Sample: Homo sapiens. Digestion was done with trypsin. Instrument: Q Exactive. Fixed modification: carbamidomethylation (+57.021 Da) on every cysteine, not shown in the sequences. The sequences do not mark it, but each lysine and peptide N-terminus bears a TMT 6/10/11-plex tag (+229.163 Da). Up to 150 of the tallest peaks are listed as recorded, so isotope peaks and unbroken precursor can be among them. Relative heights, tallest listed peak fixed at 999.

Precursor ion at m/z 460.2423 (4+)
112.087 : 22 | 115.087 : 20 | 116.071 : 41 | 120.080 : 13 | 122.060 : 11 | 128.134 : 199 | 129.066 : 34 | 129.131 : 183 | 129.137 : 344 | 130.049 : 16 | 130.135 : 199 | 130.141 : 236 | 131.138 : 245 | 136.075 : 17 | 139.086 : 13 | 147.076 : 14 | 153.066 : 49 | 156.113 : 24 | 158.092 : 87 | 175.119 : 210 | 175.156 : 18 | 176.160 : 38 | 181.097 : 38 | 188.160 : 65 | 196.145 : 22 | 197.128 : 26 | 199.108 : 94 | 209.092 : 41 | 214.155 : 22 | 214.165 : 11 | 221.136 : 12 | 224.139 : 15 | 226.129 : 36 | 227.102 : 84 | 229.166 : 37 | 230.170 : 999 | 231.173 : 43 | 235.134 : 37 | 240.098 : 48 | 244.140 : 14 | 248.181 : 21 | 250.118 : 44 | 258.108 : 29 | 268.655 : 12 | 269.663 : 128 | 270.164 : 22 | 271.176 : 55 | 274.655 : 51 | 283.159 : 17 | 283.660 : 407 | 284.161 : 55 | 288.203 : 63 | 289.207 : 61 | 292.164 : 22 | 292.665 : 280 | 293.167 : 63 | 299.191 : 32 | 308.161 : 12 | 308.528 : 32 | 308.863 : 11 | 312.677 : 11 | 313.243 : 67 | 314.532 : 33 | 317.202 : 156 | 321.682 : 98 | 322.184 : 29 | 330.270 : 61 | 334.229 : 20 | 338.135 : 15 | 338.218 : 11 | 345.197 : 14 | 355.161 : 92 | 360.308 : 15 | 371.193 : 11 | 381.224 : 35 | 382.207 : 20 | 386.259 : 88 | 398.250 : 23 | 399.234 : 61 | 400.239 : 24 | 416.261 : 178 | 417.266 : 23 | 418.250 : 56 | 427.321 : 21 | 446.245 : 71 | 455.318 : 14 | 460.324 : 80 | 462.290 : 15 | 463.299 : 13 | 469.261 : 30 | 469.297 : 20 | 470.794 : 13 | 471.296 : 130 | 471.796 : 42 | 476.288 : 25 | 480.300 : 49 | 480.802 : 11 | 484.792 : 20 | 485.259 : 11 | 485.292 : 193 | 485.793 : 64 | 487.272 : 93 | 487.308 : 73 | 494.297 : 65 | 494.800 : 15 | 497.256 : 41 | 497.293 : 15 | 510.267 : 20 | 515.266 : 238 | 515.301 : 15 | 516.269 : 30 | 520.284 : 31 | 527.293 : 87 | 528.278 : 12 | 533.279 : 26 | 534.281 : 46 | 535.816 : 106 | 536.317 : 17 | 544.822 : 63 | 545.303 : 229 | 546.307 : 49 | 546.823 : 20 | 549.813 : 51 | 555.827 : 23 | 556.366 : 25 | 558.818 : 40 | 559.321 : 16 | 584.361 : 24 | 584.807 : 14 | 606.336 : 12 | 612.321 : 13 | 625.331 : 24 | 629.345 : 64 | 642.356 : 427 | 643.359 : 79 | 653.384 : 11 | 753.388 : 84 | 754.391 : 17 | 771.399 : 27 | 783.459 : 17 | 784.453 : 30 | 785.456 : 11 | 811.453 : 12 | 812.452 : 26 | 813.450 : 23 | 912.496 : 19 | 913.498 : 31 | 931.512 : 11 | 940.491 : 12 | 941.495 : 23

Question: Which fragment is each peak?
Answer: 175.119 y1 +R, 288.203 y2 +L, 416.261 y3 +Q, 545.303 y4 +E, 642.356 y5 +P, 321.682 y5++, 771.399 y6 +E, 317.202 b1 +S, 446.245 b2 +E, 534.281 b5++ +S(+79.97)PK, 158.092 y1-NH3, 271.176 y2-NH3, 398.250 y3-H2O, 399.234 y3-NH3, 527.293 y4-H2O, 528.278 y4-NH3, 625.331 y5-NH3, 312.677 y5-H2O++, 753.388 y6-H2O, 555.827 y7-H2O++, 515.266 b3-H3PO4, 612.321 b4-H3PO4, 485.292 b5-H3PO4++, 549.813 b6-H3PO4++, 418.250 a2, 355.161 internal-PEQ, 371.193 internal-EQL, 584.361 internal-PKE, 112.087 imm R-NH3, 230.170 cleaved tag, 128.134 tag reporter, 129.131 tag reporter, 129.137 tag reporter, 130.135 tag reporter, 130.141 tag reporter, 131.138 tag reporter, 231.173 cleaved tag M+1, 322.184 y5++ M+1, 400.239 y3-NH3 M+1, 417.266 y3 M+1, 485.793 b5-H3PO4++ M+1, 516.269 b3-H3PO4 M+1, 546.307 y4 M+1, 643.359 y5 M+1, 754.391 y6-H2O M+1

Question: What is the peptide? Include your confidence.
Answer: SES(+79.97)PKEPEQLR
Chance of being right: 0.99